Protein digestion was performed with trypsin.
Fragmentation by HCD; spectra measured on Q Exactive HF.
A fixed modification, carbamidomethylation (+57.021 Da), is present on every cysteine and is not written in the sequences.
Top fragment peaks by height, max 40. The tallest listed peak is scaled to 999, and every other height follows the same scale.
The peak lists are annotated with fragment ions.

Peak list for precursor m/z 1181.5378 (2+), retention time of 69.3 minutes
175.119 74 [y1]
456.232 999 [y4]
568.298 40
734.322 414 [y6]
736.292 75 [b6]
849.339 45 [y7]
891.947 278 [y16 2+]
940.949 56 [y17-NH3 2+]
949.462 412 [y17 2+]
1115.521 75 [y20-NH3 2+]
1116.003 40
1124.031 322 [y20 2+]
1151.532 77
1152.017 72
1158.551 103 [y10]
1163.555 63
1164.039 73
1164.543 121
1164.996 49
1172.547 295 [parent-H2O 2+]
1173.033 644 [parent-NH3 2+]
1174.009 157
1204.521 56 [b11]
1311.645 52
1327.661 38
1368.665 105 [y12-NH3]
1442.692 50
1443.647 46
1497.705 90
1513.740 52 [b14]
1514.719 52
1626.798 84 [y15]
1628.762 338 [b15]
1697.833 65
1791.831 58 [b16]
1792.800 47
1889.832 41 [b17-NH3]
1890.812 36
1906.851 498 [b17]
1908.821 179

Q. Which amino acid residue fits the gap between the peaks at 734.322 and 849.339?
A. A gap of 115.017 fits aspartate (D), residue mass 115.027.

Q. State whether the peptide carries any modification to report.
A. Negative.

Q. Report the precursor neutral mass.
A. Neutral mass: 2361.061 Da; formula: (m/z − 1.00728) × 2.

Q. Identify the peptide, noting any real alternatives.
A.
- DSFDDRGPSLNPVLDYDHGSR	99%

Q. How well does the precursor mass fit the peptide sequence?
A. Error in ppm: -0.5 (calculated m/z 1181.5384).

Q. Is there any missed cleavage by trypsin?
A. Yes, 1; the enzyme did not cut after R6.